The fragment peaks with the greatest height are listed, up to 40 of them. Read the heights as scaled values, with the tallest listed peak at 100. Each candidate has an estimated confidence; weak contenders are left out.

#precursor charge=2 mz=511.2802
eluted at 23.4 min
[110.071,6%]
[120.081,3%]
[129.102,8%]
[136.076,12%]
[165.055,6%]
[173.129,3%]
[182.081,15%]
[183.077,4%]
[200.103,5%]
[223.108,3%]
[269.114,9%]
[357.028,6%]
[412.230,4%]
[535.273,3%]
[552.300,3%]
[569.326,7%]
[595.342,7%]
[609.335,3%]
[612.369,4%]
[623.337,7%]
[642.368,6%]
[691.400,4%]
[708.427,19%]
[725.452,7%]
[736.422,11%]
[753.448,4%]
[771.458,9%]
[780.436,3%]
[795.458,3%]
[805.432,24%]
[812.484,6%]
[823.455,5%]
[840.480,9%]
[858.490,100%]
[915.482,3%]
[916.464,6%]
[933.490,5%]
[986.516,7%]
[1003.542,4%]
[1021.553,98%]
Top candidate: AQGRRALSY (0.99)
Modifications: none
Monoisotopic mass: 1020.5465 Da
Error: -0.6 ppm
Bonds covered: 5 of 8
Species: Homo sapiens
Matched peaks: 182.081 y1+, 269.114 y2+, 609.335 y5+, 200.103 b2+, 569.326 b5+, 753.448 b7+, 840.480 b8+, 805.432 y7-NH3+, 933.490 y8-NH3+, 183.077 b2-NH3+, 552.300 b5-NH3+, 623.337 b6-NH3+, 736.422 b7-NH3+, 823.455 b8-NH3+, 412.230 b8-NH3++, 725.452 a7+, 812.484 a8+, 1021.553 p+, 136.076 immonium Y

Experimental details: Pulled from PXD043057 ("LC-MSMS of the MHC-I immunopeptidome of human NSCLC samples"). The sample material stems from Homo sapiens. Conditions of this sample: material: lung tumor tissue; clinical group: non-small cell lung carcinoma; extract: MHC class I immunoprecipitation (W6/32), eluted peptides. Data were acquired on peptides that had not been treated with a protease. The peptides were measured on orbitrap.